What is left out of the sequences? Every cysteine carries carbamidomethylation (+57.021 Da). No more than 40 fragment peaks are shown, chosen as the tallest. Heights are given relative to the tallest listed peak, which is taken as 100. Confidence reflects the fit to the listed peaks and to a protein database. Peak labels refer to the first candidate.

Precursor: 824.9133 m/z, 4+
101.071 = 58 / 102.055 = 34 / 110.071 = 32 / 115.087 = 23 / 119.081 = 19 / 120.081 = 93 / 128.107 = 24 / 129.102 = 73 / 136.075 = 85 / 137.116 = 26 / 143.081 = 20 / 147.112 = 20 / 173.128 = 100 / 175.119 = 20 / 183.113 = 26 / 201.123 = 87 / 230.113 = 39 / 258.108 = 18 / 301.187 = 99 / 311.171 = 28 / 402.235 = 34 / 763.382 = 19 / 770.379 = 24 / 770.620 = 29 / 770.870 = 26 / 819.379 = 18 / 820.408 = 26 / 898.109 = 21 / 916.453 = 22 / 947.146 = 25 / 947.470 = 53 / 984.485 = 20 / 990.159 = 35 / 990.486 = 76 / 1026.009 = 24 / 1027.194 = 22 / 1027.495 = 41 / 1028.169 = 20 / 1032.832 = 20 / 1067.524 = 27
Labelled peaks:
173.13,a2
301.19,y3
120.08,imm F
201.12,b2
136.08,imm Y
990.49,y26(3+) 13C
129.10,y1-H2O
101.07,imm Q
230.11,internal-TQ
990.16,y26(3+)
102.06,imm E
402.24,y4
110.07,imm H
311.17,b3-H2O
183.11,b2-H2O
820.41,p-H2O(4+)
947.15,y25(3+)
1026.01,y19(2+)
898.11,y24(3+)
147.11,y1
1032.83,y27(3+)
258.11,internal-QE
Peptide call: VTQEFLEYHVN[Deamidated]GDVKQGPISDNYLFTPGK (prob. 65%) or VTQEFLEYHVNGDVKQGPISDN[Deamidated]YLFTPGK (prob. 10%) or VTQEFLEYHVNGDVKQ[Deamidated]GPISDNYLFTPGK (prob. 5%)
Protein match: Epididymis-specific alpha-mannosidase (MAN2B2, Q9Y2E5); Residues: 613-641; Protein's organism: Homo sapiens

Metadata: Sampled organism(s): Homo sapiens. The peptides result from digestion with trypsin. The technique used to fragment the peptides was HCD.